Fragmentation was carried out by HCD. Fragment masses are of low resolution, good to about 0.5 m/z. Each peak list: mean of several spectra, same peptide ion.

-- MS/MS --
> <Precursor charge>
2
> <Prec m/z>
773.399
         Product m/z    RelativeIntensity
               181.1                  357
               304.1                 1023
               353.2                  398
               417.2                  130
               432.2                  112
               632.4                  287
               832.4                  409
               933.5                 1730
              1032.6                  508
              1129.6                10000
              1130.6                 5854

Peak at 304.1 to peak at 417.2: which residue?
The spacing of 113.1 matches leucine or isoleucine (L/I), whose residue mass is 113.1.

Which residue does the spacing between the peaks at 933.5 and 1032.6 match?
Measured gap 99.1 versus residue mass 99.1: a match to valine (V).

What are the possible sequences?
ESSIPVTEALSWAR
Probability: 99%

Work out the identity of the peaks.
b3 at 304.1, b4 at 417.2, y3 at 432.2, y5 at 632.4, y7 at 832.4, y8 at 933.5, y9 at 1032.6, y10 at 1129.6, y10 M+1 at 1130.6

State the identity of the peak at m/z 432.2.
The peak at m/z 432.2 is the ion y3, which here means the last 3 residues (WAR), charge 1+.

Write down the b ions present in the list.
b3 and b4.

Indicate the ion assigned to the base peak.
The signal at m/z 1129.6 is annotated y10: the last 10 residues (PVTEALSWAR), charge 1+.